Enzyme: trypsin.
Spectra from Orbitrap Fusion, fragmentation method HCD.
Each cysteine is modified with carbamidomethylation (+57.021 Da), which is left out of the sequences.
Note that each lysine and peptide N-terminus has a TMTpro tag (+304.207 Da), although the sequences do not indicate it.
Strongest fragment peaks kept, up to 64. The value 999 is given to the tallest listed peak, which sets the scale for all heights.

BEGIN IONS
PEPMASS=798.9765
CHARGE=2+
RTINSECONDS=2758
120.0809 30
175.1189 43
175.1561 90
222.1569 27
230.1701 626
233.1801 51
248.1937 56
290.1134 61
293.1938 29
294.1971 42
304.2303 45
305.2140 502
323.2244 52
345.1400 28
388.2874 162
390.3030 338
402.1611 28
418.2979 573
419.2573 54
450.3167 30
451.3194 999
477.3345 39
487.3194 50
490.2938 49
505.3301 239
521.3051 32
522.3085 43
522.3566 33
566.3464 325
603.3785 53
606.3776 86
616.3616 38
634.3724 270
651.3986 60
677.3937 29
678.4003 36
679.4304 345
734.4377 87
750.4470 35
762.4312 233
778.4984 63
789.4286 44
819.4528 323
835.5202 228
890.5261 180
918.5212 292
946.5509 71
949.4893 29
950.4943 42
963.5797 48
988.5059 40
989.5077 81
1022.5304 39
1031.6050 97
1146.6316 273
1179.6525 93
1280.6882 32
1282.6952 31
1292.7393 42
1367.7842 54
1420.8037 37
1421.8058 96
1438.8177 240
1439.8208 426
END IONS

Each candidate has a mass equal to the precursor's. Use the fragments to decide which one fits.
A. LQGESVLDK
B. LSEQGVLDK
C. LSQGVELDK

Candidate B, LSEQGVLDK.

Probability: 99%
Ion assignments: y1 (451.3194) | b1 (418.2979) | tag ion (305.2140) | y3 (679.4304) | a1 (390.3030) | y2 (566.3464) | b5 (819.4528) | b6 (918.5212) | b8 (1146.6316) | b3 (634.3724) | b2 (505.3301) | b4 (762.4312) | y5 (835.5202) | a6 (890.5261) | b7 (1031.6050) | y8 (1179.6525) | a4 (734.4377) | a3 (606.3776) | y6-NH3 (946.5509) | y4 (778.4984) | b2-H2O (487.3194) | y6 (963.5797) | a2 (477.3345) | b3-H2O (616.3616) | internal-SEQG (402.1611) | internal-SEQ (345.1400)